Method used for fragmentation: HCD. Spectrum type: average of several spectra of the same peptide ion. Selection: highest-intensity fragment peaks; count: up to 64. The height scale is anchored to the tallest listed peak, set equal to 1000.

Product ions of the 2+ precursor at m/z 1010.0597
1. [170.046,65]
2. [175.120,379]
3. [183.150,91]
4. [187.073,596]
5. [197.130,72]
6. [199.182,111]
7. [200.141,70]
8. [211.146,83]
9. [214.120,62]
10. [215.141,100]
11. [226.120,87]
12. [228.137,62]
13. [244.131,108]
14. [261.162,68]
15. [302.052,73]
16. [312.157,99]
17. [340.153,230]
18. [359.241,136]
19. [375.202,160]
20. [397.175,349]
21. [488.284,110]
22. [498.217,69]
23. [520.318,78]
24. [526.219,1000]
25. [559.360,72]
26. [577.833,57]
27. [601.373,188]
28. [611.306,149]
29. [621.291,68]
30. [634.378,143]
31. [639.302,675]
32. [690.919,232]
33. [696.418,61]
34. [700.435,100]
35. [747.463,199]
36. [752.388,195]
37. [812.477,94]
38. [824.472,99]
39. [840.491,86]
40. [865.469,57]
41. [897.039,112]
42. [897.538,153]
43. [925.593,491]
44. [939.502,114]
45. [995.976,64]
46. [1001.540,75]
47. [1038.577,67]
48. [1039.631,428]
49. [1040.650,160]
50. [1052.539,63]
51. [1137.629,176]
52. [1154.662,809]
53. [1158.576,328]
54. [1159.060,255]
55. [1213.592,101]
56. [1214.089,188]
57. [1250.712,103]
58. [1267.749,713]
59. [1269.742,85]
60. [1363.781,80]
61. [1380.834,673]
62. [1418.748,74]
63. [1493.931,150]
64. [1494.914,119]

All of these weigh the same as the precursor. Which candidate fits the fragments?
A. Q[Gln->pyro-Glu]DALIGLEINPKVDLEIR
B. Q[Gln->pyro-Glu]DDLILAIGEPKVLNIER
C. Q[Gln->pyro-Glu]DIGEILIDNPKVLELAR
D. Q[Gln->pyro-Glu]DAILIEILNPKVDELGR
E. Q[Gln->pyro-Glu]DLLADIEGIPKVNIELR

Option C, Q[Gln->pyro-Glu]DIGEILIDNPKVLELAR. Matching b and y ions: 2 for A, 8 for B, 25 for C, 2 for D and 10 for E.

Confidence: 0.99
Ions assigned:
ion	m/z
y1	175.120
int GE	187.073
a3	312.157
b3	340.153
y3	359.241
b4	397.175
y4	488.284
a5	498.217
y9²⁺	520.318
b5	526.219
y10²⁺	577.833
y5	601.373
a6	611.306
b6-H2O	621.291
y11²⁺	634.378
b6	639.302
y12²⁺	690.919
y6	700.435
y13²⁺	747.463
b7	752.388
y15²⁺	840.491
b8	865.469
y16²⁺	897.039
y16²⁺ iso1	897.538
y8	925.593
parent-NH3²⁺	1001.540
y9	1039.631
y9 iso1	1040.650
y10-NH3	1137.629
y10	1154.662
y11-NH3	1250.712
y11	1267.749
y12	1380.834
b13	1418.748
y13	1493.931
y13 iso1	1494.914